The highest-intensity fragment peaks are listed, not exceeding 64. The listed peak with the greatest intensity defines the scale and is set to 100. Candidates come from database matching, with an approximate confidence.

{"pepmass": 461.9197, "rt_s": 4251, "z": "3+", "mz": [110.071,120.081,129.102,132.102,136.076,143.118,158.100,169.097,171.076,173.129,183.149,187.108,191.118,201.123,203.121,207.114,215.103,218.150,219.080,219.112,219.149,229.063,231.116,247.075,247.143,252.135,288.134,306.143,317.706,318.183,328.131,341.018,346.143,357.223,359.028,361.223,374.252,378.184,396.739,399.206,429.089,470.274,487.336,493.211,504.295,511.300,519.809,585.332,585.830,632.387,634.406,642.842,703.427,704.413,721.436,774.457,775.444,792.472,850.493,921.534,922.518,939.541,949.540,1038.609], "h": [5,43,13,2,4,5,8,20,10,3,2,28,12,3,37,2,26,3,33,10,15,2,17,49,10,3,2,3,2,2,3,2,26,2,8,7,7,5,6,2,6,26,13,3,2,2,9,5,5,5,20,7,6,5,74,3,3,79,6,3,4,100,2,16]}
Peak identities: immonium F at 120.081, a2 at 187.108, int(FA-28) at 191.118, y2-17 at 201.123, int(MV-28) at 203.121, b2 at 215.103, y2 at 218.150, int(DM-28) at 219.080, int(FA) at 219.112, int(VF-28) at 219.149, int(MV) at 231.116, int(DM) at 247.075, int(VF) at 247.143, int(FAS-18) at 288.134, int(FAS) at 306.143, y5^2 at 317.706, int(VFA) at 318.183, b3-18 at 328.131, b3 at 346.143, y3-17 at 357.223, y6^2 at 361.223, y3 at 374.252, int(MVF) at 378.184, y7^2 at 396.739, y8^2 at 470.274, y4 at 487.336, int(DMVF) at 493.211, int(SFIR) at 504.295, y9-17^2 at 511.300, y9^2 at 519.809, y10^2 at 585.332, y10^2 iso1 at 585.830, y5 at 634.406, y11^2 at 642.842, y6-18 at 703.427, y6-17 at 704.413, y6 at 721.436, y7-18 at 774.457, y7-17 at 775.444, y7 at 792.472, y8-18 at 921.534, y8-17 at 922.518, y8 at 939.541, y9 at 1038.609
Matches:
* VDMVFASFIRKA | confident
Monoisotopic mass: 1382.7380 Da | Precursor error: -0.6 ppm | Matched intensity: 87% | Backbone bonds with an ion: 10 of 11 | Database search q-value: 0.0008 | Protein: Pyruvate kinase PKM (PKM, P14618) | Protein's organism: Homo sapiens

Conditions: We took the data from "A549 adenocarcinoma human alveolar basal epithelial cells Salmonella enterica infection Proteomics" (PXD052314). Organisms in this study: Escherichia coli and Homo sapiens. Sample details: strain: A549; material: cells. The experiment did not involve protease digestion of the sample. MS/MS on Orbitrap Exploris 480, fragmentation by HCD.